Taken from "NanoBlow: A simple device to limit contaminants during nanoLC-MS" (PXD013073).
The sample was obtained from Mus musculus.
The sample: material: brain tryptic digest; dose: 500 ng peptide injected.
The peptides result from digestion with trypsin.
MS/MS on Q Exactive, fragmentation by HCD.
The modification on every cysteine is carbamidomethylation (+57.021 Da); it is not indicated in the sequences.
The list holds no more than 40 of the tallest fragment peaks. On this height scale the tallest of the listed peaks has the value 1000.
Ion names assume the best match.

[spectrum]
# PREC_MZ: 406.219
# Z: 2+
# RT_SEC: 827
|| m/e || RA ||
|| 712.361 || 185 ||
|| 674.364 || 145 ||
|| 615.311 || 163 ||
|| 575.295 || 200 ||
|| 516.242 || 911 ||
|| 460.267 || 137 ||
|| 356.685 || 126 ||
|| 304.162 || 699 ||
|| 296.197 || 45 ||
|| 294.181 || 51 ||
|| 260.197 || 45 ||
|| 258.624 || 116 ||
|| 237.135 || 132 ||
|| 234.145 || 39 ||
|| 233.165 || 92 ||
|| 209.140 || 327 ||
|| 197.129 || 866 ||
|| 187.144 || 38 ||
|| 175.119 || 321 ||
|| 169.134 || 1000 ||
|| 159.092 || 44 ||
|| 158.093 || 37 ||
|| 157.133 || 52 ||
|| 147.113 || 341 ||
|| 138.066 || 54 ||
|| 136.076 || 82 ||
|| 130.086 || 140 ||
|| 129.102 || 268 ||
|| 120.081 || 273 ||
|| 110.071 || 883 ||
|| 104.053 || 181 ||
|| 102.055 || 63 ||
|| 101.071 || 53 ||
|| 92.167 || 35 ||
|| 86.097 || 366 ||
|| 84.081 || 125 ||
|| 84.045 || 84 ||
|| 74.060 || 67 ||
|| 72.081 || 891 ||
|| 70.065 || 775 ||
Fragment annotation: 175.12 -> y1 +R, 304.16 -> y2 +E, 516.24 -> y4 +PD, 258.62 -> y4(2+), 615.31 -> y5 +V, 712.36 -> y6 +P, 356.69 -> y6(2+), 197.13 -> b2 +VP, 296.20 -> b3 +V, 158.09 -> y1-NH3, 169.13 -> a2, 294.18 -> internal PVP, 70.07 -> immonium P, 72.08 -> immonium V, 84.05 -> immonium E-H2O, 102.06 -> immonium E
Proposed sequence: VPVPDER
Estimated confidence: 0.99
Also possible: none
Mods: none; Share of listed intensity explained: 61%; Source protein: Obg-like ATPase 1 (Ola1, Q9CZ30); Protein positions: 64-70; Taxon: Mus musculus; Precursor neutral mass: 810.423 Da; Order not shown by the fragments: P4-D5